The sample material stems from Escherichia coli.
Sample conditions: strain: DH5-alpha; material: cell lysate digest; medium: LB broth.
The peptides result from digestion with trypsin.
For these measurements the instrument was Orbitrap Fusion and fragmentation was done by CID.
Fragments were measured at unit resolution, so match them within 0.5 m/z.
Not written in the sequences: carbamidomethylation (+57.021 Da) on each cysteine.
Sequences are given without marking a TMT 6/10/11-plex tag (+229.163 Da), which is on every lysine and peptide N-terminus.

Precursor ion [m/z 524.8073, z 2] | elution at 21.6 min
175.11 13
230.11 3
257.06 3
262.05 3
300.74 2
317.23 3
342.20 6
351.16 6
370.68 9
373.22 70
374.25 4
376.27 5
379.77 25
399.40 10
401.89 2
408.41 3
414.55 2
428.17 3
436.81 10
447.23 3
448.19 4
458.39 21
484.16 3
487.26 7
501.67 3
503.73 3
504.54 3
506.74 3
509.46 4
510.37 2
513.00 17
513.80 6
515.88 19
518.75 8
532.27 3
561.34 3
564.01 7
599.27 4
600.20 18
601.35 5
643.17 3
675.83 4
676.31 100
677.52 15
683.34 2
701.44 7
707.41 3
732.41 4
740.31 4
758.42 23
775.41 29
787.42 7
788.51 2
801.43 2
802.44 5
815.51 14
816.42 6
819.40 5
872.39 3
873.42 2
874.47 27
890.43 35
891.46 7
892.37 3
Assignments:
m/z 175.11: y(1)
m/z 373.22: y(3)
m/z 732.41: y(6)
m/z 317.23: b(1)
m/z 448.19: b(2)
m/z 561.34: b(3)
m/z 676.31: b(4)
m/z 775.41: b(5)
m/z 874.47: b(6)
m/z 758.42: b(5)-NH3
m/z 515.88: precursor-H2O 2+
m/z 374.25: y(3) iso1
Proposed sequence: SMLDVVR
ID confidence: highly likely, 95%
Modified residues: only the fixed ones | Formula: C42[13C]4H82N11[15N]O13S | Calculated monoisotopic mass: 1047.5950 Da | Precursor mass error: +4.9 ppm | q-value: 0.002 | Protein: Protein GrpE (grpE, Q7ABI1) | Position in protein: 129-135 | Taxon: Escherichia coli | Measured neutral mass: 1047.600 Da